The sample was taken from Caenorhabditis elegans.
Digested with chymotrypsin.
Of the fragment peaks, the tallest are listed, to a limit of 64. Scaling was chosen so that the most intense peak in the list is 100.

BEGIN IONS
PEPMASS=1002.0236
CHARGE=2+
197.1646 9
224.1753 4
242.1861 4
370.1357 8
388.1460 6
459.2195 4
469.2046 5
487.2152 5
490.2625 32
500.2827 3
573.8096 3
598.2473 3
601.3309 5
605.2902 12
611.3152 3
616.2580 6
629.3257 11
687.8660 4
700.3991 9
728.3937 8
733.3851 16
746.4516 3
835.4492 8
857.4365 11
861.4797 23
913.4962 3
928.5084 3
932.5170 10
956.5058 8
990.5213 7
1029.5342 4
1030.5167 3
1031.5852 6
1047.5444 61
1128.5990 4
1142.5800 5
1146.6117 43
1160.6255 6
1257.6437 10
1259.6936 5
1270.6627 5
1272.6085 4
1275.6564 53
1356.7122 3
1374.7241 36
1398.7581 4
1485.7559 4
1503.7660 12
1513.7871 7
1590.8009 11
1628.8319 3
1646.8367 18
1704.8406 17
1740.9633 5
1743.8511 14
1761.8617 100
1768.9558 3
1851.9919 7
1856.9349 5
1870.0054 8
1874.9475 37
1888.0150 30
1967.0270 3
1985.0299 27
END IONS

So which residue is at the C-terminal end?
D = aspartate.

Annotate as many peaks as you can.
1761.8617: y17+, 1047.5444: y9+, 1275.6564: y11+, 1146.6117: y10+, 1874.9475: y18+, 1374.7241: y12+, 490.2625: y4+, 861.4797: y7+, 1704.8406: y16+, 733.3851: y6+, 1743.8511: y17-H2O+, 1503.7660: y13+, 605.2902: y5+, 857.4365: b9+, 629.3257: b7+, 1590.8009: y14+, 1257.6437: y11-H2O+, 700.3991: a8+, 1870.0054: b18+, 835.4492: b16++, 956.5058: b10+, 728.3937: b8+, 1513.7871: b15+, 1851.9919: b18-H2O+, 990.5213: y8+, 1142.5800: b12+, 1740.9633: a17+, 601.3309: a7+, 1856.9349: y18-H2O+, 1270.6627: b13+, 687.8660: y12++, 1029.5342: y9-H2O+, 224.1753: b2-H2O+, 1398.7581: b14+, 1128.5990: y10-H2O+, 242.1861: b2+, 1485.7559: y13-H2O+, 1768.9558: b17+, 573.8096: y10++, 1356.7122: y12-H2O+, 1030.5167: y9-NH3+, 928.5084: a10+, 500.2827: b6+, 611.3152: b7-H2O+

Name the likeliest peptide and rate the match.
KIGGGSEVEVGEKKDRVTD [very high]